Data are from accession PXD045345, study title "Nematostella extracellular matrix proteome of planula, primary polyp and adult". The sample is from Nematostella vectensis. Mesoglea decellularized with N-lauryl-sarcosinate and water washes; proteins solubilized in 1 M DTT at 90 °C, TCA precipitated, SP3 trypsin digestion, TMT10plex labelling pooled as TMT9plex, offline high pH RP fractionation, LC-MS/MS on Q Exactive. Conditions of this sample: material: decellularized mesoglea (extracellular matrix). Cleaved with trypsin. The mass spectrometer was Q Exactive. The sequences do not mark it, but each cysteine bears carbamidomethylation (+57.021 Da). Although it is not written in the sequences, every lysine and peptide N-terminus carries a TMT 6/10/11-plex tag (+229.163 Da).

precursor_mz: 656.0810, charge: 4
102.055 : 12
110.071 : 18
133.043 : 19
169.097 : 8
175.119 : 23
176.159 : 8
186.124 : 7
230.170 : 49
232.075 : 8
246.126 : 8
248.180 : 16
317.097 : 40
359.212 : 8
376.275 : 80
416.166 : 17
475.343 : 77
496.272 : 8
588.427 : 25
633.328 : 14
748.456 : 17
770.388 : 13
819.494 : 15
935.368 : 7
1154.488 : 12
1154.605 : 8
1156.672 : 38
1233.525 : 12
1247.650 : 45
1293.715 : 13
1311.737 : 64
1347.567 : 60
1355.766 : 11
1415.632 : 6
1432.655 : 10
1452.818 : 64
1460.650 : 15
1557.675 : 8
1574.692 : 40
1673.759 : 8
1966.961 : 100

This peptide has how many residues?
Number of residues: 18.

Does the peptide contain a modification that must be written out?
Negative.

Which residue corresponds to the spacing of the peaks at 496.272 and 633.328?
Gap of 137.056 observed, consistent with residue mass 137.059 for histidine (H).

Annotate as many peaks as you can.
  376.28 y(1)
  475.34 y(2)
  588.43 y(3)
  748.46 y(4)
  819.49 y(5)
  359.21 b(1)
  496.27 b(2)
  633.33 b(3)
  770.39 b(4)
  1233.53 b(8)
  1347.57 b(9)
  1460.65 b(10)
  1574.69 b(11)
  1673.76 b(12)
  1557.68 b(11)-NH3
  1432.66 a(10)
  232.08 internal-AC
  102.06 E immonium
  110.07 H immonium
  133.04 C(cam) immonium
  230.17 whole tag

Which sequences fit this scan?
EHHHCTSDNINVEACLVK
Certainty: firm